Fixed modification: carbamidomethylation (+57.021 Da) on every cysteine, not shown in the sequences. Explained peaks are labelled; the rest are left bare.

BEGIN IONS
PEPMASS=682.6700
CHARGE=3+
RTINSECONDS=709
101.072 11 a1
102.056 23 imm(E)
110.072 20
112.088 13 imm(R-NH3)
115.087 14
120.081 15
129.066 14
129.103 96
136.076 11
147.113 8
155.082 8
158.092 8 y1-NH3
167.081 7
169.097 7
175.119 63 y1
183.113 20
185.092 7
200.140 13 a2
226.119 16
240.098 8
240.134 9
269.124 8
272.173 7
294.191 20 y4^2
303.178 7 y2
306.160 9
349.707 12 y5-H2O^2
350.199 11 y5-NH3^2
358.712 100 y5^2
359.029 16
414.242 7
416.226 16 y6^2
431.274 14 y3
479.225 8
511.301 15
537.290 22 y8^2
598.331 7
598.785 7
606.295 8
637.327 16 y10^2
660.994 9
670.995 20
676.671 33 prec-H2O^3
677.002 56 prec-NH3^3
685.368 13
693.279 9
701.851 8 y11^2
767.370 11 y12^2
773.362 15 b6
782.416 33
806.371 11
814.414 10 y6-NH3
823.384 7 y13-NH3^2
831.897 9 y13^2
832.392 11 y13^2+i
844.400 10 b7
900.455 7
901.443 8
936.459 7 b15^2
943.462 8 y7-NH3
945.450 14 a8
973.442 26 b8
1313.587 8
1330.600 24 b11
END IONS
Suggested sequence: QVREMEAELEDERKQR - 0.99
Theoretical neutral mass: 2044.9960 Da | Mass error: -3.8 ppm | Intensity explained: 56% | Source protein: Myosin-9 (MYH9, P35579) | Protein positions: 1590-1605 | Species: Homo sapiens | Stretches of unproven order: Q1-R3, L9-E10

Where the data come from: The sample comes from Homo sapiens. Peptides were generated by digestion with trypsin. Fragmentation | HCD.